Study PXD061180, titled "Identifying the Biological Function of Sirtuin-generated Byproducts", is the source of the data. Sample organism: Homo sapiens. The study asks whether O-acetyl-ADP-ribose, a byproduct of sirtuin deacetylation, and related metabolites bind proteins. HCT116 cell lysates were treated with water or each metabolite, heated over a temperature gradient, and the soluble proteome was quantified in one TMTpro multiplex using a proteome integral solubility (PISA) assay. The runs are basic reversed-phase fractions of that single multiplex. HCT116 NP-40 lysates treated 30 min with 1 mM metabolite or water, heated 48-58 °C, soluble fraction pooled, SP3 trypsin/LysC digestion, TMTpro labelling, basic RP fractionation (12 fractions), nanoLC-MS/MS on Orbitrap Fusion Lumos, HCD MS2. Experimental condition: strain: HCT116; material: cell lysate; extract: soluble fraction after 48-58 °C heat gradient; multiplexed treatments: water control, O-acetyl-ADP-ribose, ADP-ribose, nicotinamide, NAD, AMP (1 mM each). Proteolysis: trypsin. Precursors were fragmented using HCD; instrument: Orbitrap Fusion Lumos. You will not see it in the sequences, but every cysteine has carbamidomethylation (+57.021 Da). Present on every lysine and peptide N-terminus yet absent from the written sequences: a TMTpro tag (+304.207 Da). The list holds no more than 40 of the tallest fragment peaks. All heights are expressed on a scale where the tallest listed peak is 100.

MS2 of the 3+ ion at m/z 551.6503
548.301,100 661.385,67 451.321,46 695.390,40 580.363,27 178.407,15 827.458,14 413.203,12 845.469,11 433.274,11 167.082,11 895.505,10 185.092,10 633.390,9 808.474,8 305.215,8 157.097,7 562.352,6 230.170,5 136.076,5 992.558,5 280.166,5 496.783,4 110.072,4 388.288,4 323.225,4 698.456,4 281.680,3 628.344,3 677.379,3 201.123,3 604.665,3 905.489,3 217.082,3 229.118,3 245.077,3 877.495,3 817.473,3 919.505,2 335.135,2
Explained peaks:
y1 +K	451.321
y2 +E	580.363
y3 +D	695.390
y4 +L	808.474
y5 +S	895.505
y6 +P	992.558
y6++	496.783
b1 +Q	433.274
b2 +D	548.301
b3 +L	661.385
b5 +PS	845.469
y2-H2O	562.352
y2-H2O++	281.680
y3-H2O	677.379
y5-H2O	877.495
b5-H2O	827.458
a3	633.390
a5	817.473
PS-CO internal	157.097
PS-H2O internal	167.082
PS internal	185.092
SL internal	201.123
DE-CO internal	217.082
DL internal	229.118
DE internal	245.077
DLPS internal	413.203
cleaved tag	305.215
Proposed peptide: QDLPSLDEK
Confidence: 99%
Close rivals: none
Precursor mass error: +0.8 ppm | Bond coverage: 8 of 8 | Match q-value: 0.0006 | Protein: Heat shock protein 105 kDa (HSPH1, Q92598) | Protein's organism: Homo sapiens | Precursor neutral mass: 1651.929 Da | Residues whose order the peaks leave open: none